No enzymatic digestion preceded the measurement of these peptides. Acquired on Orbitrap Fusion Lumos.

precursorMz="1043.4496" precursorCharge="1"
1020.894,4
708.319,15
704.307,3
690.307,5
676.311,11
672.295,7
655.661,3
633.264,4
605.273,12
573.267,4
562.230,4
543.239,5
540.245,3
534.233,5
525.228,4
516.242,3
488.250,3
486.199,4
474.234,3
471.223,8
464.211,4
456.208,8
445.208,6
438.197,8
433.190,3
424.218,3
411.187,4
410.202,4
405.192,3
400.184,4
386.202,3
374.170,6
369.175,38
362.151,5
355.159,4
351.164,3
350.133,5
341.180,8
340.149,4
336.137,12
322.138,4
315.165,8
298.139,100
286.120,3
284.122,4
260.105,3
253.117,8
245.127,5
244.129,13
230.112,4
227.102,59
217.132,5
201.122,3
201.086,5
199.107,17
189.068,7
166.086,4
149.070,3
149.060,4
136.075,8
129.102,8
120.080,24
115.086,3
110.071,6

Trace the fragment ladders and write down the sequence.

The 1+ precursor at m/z 1043.4496 corresponds to a neutral mass of 1042.442 Da.

y ions, from the C-terminus, starting at water plus a proton (19.018):
y1 166.086: +147.068 = F
y2 253.117: +87.031 = S
y3 340.149: +87.032 = S
y4 411.187: +71.038 = A
y? 708.319: +297.132 = residues left unassigned
What remains between the final y ion and the whole peptide (MH+)? 335.13 = residues left unassigned

Reading from the N-terminal end, the b series starts at a proton (1.007):
b2 189.068: +188.061 = a gap that may be G + M, or S + T (this step gives no order)
b3 336.137: +147.069 = F
b4 433.190: +97.053 = P
b5 562.230: +129.040 = E
b6 633.264: +71.034 = A
b7 704.307: +71.043 = A
The gap from the last b ion to the whole peptide (MH+, less water) is 321.13, which corresponds to residues left unassigned

Reading, N- to C-terminus: {188.061}FPEAASSF (unresolved stretches are given as masses).

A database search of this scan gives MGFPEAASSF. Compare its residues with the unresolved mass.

188.061 = MG (calculated 188.062)
Total: 1042.443 Da calculated, 1042.442 Da from the precursor.

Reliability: near certain, 99%
Interpreted peaks:
166.086	y1+ +F
253.117	y2+ +S
340.149	y3+ +S
411.187	y4+ +A
708.319	y7+ +PEA
189.068	b2+ +MG
336.137	b3+ +F
433.190	b4+ +P
562.230	b5+ +E
633.264	b6+ +A
704.307	b7+ +A
322.138	y3-H2O+
464.211	y5-H2O+
690.307	y7-H2O+
405.192	a4+
534.233	a5+
605.273	a6+
676.311	a7+
120.080	Imm-F